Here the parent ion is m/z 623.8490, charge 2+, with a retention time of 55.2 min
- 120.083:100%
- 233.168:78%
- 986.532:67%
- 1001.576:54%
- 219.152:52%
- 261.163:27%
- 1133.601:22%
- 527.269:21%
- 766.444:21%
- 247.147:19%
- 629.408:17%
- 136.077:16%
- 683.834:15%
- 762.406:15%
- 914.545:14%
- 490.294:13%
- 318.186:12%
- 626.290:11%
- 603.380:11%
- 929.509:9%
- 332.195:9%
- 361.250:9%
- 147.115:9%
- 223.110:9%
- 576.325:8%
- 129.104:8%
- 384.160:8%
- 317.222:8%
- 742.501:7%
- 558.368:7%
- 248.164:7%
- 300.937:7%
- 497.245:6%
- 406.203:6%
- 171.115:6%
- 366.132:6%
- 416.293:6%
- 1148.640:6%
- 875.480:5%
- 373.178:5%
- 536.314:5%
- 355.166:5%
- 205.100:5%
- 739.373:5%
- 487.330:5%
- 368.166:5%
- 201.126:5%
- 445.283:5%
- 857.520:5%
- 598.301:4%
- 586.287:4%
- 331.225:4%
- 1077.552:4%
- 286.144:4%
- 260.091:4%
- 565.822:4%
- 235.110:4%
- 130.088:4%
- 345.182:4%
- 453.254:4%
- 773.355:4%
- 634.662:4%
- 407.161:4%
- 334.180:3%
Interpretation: IFGYYIEITK
Reliability: secure, 99%
Modified residues: none
Calculated monoisotopic mass: 1245.6645 Da
Precursor error: +15.2 ppm
Intensity explained: 53%
Bonds covered: 9 of 9
Protein match: DNA mismatch repair protein MutS (mutS, A0AAW9K4J7)
Protein positions: 463-472
Taxon: Carnobacterium maltaromaticum
Measured neutral mass: 1245.683 Da
Order taken from the database: none
Ion assignments: 120.083: imm F, 129.104: y1-H2O, 130.088: y1-NH3, 136.077: imm Y, 147.115: y1, 205.100: FG internal, 233.168: a2, 248.164: y2, 261.163: b2, 318.186: b3, 361.250: y3, 368.166: FGY internal, 384.160: GYY internal, 406.203: YIE internal, 490.294: y4, 497.245: GYYI internal, 603.380: y5, 766.444: y6, 929.509: y7, 986.532: y8, 1133.601: y9
Likely co-fragmented peptide: VFSGDIAAAVGLK, 2+, precursor 624.36. Ions: 247.147: b2, 317.222: y3, 334.180: b3, 416.293: y4, 487.330: y5, 558.368: y6, 629.408: y7, 857.520: y9, 914.545: y10, 1001.576: y11, 1148.640: y12

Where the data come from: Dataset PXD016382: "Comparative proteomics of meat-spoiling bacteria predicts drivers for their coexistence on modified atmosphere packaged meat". Recorded for this sample: material: bacterial cells; medium: meat simulation medium; time: exponential growth phase. The protein sample was treated with trypsin for digestion. Note that the data were acquired on Q Exactive HF-X with HCD fragmentation.